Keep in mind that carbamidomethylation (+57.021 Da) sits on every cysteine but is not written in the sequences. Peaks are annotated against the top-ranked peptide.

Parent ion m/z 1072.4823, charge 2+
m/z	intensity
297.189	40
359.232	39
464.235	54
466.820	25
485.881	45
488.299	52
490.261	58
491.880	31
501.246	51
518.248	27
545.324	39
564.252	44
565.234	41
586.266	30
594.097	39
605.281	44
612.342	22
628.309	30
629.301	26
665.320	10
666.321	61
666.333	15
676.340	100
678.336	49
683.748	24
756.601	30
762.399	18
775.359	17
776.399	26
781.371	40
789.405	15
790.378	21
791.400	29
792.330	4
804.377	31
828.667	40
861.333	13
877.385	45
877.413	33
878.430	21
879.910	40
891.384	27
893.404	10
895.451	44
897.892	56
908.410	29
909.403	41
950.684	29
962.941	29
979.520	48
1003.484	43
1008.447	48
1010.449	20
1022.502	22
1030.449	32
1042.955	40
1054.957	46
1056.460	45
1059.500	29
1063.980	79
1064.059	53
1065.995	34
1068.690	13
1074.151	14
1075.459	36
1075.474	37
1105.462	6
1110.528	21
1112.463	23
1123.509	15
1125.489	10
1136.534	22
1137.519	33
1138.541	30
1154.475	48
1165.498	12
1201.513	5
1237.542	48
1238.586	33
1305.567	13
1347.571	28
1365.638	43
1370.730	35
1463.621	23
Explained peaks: 676.34 [y5]; 790.38 [y6 +N]; 877.41 [y7 +S]; 1008.45 [y8 +M]; 1123.51 [y9 +D]; 1365.64 [y11 +EI]; 665.32 [b6]; 908.41 [b8 +NE]; 1136.53 [b10 +ID]; 1105.46 [y9-H2O]; 1347.57 [y11-H2O]; 962.94 [y16-NH3++]; 891.38 [b8-NH3]; 1003.48 [b9-H2O]; 1063.98 [prec-NH3++]
Match: AMLTTFNEIDMSNIQEMR
Probability correct: 90%
Alternatives: none in contention
Theoretical neutral mass: 2142.9748 Da; Error: -11.5 ppm; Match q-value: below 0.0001; Neutral mass: 2142.950 Da

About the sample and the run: Digestion of the proteins employed trypsin. The instrument was timsTOF Pro.